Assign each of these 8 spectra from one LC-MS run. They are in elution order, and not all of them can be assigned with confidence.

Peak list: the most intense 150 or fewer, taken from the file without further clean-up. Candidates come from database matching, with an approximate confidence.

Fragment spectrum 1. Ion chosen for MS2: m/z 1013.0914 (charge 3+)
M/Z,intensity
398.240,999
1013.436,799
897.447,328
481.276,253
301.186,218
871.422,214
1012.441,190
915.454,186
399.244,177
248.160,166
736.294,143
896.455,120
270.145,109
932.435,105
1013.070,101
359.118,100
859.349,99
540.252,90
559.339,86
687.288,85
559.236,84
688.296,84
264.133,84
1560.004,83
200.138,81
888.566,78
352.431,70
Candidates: {"GADDAKEGDGASHTSQGC(cam)VESAEPTT(ph)PPGK at M+1": "uncertain, 45%"}
Ions assigned: 301.186 = y3 +PGK; 398.240 = y4 +P; 359.118 = b4; 687.288 = b7 +AKE; 859.349 = b9 +GD; 481.276 = y5-H3PO4; 200.138 = int AK; 399.244 = y4 isotope; 688.296 = b7 isotope

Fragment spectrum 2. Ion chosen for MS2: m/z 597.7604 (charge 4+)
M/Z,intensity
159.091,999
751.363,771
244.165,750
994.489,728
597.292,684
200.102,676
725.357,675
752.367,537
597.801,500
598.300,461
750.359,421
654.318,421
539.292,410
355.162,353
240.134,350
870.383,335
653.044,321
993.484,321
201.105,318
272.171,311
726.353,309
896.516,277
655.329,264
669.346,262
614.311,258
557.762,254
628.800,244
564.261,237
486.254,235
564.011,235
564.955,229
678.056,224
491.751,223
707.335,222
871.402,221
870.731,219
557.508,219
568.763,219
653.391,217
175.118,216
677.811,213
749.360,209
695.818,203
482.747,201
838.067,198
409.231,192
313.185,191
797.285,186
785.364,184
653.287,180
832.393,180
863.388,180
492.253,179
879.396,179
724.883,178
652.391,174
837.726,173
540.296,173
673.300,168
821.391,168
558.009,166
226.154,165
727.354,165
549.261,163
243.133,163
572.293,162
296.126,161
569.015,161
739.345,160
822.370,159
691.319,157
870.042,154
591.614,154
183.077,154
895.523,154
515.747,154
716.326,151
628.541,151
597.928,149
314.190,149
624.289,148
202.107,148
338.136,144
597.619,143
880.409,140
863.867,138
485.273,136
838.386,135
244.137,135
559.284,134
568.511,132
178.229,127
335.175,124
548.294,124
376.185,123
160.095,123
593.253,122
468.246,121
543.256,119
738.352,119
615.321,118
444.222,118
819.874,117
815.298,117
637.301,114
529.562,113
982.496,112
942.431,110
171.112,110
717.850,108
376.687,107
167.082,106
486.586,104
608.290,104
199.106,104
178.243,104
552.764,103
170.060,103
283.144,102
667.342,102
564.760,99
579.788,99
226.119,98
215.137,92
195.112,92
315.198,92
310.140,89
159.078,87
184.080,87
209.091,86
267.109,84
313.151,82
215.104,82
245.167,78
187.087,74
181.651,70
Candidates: {"EGHDNFDLKEHQTS(ph)PYHPR at M+1": "favoured, 65%", "EGHDNFDLKEHQT(ph)SPYHPR at M+1": "outside chance, 15%"}
Ions assigned (top candidate): 175.118 = y1 +R; 272.171 = y2 +P; 409.231 = y3 +H; 572.293 = y4 +Y; 669.346 = y5 +P; 335.175 = y5 2+; 815.298 = b7; 593.253 = b10 2+ +LKE; 552.764 = y9-H3PO4 2+; 797.285 = b7-H2O; 653.287 = b11-NH3 2+; 159.078 = a2

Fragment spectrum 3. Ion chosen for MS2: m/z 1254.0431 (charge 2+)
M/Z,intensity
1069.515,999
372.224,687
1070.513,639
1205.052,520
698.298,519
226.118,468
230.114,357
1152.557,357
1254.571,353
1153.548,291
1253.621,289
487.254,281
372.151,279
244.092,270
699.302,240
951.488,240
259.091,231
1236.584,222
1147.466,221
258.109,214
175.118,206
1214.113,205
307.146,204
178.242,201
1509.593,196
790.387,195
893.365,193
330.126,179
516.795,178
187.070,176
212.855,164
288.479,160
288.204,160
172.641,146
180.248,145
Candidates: {"TQDQQEYYVTT(ph)PGAEVEDPQK at M+1": "favoured, 80%"}
Ions assigned: 372.224 = y3 +PQK; 487.254 = y4 +D; 1069.515 = y10; 230.114 = b2 +TQ; 893.365 = b7; 1152.557 = y11-H3PO4; 226.118 = int PGA; 258.109 = int GAE; 372.151 = int QDQ; 1070.513 = y10 isotope

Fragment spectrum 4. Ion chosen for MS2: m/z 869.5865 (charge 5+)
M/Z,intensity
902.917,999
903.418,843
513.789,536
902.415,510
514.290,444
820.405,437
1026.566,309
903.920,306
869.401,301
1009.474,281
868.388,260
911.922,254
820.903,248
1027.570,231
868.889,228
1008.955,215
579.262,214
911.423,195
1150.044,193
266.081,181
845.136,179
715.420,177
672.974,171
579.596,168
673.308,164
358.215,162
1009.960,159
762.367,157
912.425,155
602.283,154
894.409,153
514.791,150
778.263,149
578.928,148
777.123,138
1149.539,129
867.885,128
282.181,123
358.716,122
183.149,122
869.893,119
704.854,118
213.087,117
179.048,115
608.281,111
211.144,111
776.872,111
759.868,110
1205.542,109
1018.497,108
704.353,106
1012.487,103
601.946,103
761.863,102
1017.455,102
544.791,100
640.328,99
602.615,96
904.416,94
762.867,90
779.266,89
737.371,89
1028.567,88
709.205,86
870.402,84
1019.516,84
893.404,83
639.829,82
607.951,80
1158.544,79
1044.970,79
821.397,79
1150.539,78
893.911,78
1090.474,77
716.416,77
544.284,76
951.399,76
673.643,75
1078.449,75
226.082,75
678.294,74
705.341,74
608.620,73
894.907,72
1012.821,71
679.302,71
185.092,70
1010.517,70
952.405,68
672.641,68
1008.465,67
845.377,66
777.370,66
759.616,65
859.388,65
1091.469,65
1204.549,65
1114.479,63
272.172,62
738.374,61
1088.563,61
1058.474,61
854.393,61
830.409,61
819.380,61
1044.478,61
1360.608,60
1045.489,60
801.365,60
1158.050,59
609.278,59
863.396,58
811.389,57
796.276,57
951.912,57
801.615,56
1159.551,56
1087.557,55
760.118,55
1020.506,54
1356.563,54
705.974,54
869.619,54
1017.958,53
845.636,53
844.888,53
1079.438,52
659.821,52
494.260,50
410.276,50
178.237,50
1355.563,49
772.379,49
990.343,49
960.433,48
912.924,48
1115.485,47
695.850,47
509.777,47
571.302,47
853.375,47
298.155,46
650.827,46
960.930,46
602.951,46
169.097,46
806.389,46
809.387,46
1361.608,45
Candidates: {"APSDDGSLKS(ph)SS(ph)PTSHWKPLAPDPSDDEHDPVDSISRPR at M+1": "outside chance, 10%", "APSDDGSLKSS(ph)S(ph)PTSHWKPLAPDPSDDEHDPVDSISRPR at M+1": "outside chance, 10%", "APSDDGS(ph)LKSSS(ph)PTSHWKPLAPDPSDDEHDPVDSISRPR at M+1": "outside chance, 10%", "APSDDGSLKSSS(ph)PTS(ph)HWKPLAPDPSDDEHDPVDSISRPR at M+1": "outside chance, 10%"}
Ions assigned (top candidate): 272.172 = y2 +PR; 715.420 = y6; 358.215 = y6 2+; 1026.566 = y9 +PVD; 513.789 = y9 2+; 571.302 = y10 2+ +D; 639.829 = y11 2+ +H; 704.353 = y12 2+ +E; 761.863 = y13 2+ +D; 819.380 = y14 2+ +D; 911.423 = y16 2+ +PS; 607.951 = y16 3+; 1017.455 = y18 2+ +PD; 1158.050 = y21 2+ +PLA; 169.097 = b2 +AP; 902.415 = y16-H2O 2+; 902.917 = y16-NH3 2+; 1008.465 = y18-H2O 2+; 1008.955 = y18-NH3 2+; 1149.539 = y21-NH3 2+; 854.393 = b9-NH3; 282.181 = int PLA; 410.276 = int KPLA; 494.260 = int PLAPD; 609.278 = int PTSHW; 737.371 = int PTSHWK; 358.716 = y6 2+ isotope; 514.290 = y9 2+ isotope; 514.791 = y9 2+ 2nd isotope; 608.281 = y16 3+ isotope; 608.620 = y16 3+ 2nd isotope; 640.328 = y11 2+ isotope; 704.854 = y12 2+ isotope; 738.374 = int PTSHWK isotope; 762.367 = y13 2+ isotope; 762.867 = y13 2+ 2nd isotope; 903.418 = y16-NH3 2+ isotope; 903.920 = y16-NH3 2+ 2nd isotope; 904.416 = y16-NH3 2+ 3rd isotope; 911.922 = y16 2+ isotope; 912.425 = y16 2+ 2nd isotope; 912.924 = y16 2+ 3rd isotope; 1017.958 = y18 2+ isotope; 1027.570 = y9 isotope; 1028.567 = y9 2nd isotope; 1150.044 = y21-NH3 2+ isotope; 1150.539 = y21-NH3 2+ 2nd isotope; 1158.544 = y21 2+ isotope

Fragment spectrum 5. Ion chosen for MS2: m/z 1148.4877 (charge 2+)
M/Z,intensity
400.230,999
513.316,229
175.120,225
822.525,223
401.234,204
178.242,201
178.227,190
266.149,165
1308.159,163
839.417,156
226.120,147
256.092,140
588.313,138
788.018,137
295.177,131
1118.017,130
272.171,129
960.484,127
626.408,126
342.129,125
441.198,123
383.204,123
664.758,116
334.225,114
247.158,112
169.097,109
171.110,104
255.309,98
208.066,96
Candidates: {"DSALQDTDDS(ph)DDDPVLIPGAR at M+1": "uncertain, 50%", "DSALQDT(ph)DDSDDDPVLIPGAR at M+1": "outside chance, 20%", "DS(ph)ALQDTDDSDDDPVLIPGAR at M+1": "outside chance, 20%"}
From protein: DDB1- and CUL4-associated factor 6 (Dcaf6, Q9DC22)
Ions assigned (top candidate): 175.120 = y1 +R; 400.230 = y4 +PGA; 513.316 = y5 +I; 626.408 = y6 +L; 822.525 = y8 +PV; 383.204 = y4-NH3; 256.092 = b3-H2O; 226.120 = int PGA; 401.234 = y4 isotope

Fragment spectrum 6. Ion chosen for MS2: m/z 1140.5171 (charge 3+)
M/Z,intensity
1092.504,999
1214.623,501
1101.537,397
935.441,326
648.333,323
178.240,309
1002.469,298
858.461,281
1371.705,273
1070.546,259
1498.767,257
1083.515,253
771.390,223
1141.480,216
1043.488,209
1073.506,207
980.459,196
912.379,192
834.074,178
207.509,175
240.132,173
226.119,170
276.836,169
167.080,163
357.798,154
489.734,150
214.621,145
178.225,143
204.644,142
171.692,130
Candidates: {"RGSDELLSGSVLS(ph)SPNSNMSGMVVTAN(deam)GNDSKK": "uncertain, 50%"}
Ions assigned: 648.333 = y6; 935.441 = y9 +TAN(deam); 771.390 = b7; 1002.469 = b10 +SGS; 1101.537 = b11 +V; 1214.623 = b12 +L; 1083.515 = b11-H2O

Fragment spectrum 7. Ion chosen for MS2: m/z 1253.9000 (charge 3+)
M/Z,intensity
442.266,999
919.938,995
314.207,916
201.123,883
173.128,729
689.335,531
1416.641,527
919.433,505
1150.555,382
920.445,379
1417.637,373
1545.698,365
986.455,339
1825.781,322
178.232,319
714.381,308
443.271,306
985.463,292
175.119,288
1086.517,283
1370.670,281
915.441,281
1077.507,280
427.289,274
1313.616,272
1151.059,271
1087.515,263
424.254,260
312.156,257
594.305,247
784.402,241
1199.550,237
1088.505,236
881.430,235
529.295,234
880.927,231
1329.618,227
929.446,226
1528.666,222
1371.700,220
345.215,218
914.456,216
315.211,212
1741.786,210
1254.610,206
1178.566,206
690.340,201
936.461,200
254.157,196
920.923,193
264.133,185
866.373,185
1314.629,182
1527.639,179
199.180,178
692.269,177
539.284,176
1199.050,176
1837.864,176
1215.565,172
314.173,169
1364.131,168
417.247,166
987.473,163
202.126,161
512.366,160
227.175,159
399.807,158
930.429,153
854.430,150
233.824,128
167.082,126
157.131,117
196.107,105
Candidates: {"RPYTGNPQYTYNNWS(ph)PPVQSNETSNGYFLER": "favoured, 70%", "RPYTGNPQYTY(ph)NNWSPPVQSNETSNGYFLER": "outside chance, 15%"}
From protein: Ubiquitin carboxyl-terminal hydrolase 9X (Usp9x, P70398)
Ions assigned (top candidate): 175.119 = y1 +R; 417.247 = y3 +LE; 784.402 = y6 +GYF; 985.463 = y8 +SN; 1086.517 = y9 +T; 1215.565 = y10 +E; 1329.618 = y11 +N; 1416.641 = y12 +S; 1837.864 = y16; 919.433 = y16 2+; 254.157 = b2 +RP; 689.335 = b6; 914.456 = b8 +PQ; 1077.507 = b9 +Y; 1178.566 = b10 +T; 1527.639 = y25-NH3 2+; 690.340 = b6 isotope; 919.938 = y16 2+ isotope; 920.445 = y16 2+ 2nd isotope; 1087.515 = y9 isotope; 1417.637 = y12 isotope

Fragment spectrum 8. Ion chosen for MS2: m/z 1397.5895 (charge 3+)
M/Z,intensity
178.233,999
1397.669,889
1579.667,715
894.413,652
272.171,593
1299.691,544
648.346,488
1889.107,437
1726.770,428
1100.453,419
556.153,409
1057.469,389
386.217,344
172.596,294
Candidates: unidentified

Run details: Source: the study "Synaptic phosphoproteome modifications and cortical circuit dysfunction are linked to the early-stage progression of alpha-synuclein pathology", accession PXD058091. Sample origin: Mus musculus. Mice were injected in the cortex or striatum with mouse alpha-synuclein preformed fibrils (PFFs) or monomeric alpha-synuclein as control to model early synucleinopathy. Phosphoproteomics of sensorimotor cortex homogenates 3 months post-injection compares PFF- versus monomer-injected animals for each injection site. The sample: strain: C57; material: sensorimotor cortex homogenate; treatment: alpha-synuclein preformed fibrils; time: 3 months post-injection; extract: phosphopeptide enrichment (PolyMAC). Cleaved with trypsin. Instrument = Orbitrap Fusion Lumos; fragmentation = HCD.